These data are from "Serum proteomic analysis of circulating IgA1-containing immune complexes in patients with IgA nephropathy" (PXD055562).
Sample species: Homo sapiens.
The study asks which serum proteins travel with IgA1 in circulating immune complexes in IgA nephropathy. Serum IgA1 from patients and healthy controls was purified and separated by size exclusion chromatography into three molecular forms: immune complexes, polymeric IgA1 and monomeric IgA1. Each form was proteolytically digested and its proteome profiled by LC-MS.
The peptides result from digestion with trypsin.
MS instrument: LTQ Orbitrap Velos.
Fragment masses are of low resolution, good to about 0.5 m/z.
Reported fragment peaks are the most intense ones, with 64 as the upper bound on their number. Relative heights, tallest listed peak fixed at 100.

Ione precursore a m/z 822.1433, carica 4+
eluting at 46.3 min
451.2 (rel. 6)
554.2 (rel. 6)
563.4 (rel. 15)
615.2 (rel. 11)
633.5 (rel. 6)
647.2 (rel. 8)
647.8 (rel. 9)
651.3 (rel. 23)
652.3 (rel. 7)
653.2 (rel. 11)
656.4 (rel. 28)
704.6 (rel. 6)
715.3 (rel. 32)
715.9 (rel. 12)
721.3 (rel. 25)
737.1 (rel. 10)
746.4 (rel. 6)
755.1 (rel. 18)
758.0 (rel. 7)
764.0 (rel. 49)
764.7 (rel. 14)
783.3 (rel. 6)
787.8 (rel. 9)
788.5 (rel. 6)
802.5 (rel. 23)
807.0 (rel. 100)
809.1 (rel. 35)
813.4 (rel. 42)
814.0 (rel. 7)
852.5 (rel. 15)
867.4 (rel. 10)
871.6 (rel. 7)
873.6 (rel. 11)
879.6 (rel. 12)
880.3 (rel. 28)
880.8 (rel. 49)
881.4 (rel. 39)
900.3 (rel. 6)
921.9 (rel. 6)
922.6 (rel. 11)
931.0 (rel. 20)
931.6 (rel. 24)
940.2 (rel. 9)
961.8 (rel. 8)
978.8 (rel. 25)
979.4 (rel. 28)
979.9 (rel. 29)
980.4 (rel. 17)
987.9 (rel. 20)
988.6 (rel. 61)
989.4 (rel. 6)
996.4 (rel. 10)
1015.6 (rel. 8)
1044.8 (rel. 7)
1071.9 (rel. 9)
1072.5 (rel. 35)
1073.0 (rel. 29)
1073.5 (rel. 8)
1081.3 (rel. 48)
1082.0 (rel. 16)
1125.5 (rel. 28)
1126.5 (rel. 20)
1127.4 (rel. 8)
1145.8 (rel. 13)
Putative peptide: HSILTVSEEEWNTGETYTCVVAHEALPNR
Estimated confidence: probable
Modified residues: none
Formula: C142H217N39O49S
Intensity explained: 30%
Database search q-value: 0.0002
Protein: Immunoglobulin heavy constant mu (IGHM, P01871)
Position in protein: 395-423
Taxon: Homo sapiens
Neutral mass: 3284.544 Da
Specificity: one end was not made by the enzyme
Residues the ladder does not order: H1-L4, T5-V6, S7-E8, G14-E15, Y17-R29
Peaks accounted for: 737.1: y13^2+, 787.8: y14^2+ +T, 880.8: y16^2+ +GE, 931.0: y17^2+ +T, 987.9: y18^2+ +N, 1081.3: y19^2+ +W, 1145.8: y20^2+ +E, 451.2: b4, 651.3: b6 +TV, 867.4: b8 +SE, 996.4: b9 +E, 1125.5: b10 +E, 563.4: b10^2+, 656.4: b11^2+ +W, 633.5: b6-18, 764.0: b13^2+ or y20^3+, 652.3: b6 isotope, 1126.5: b10 isotope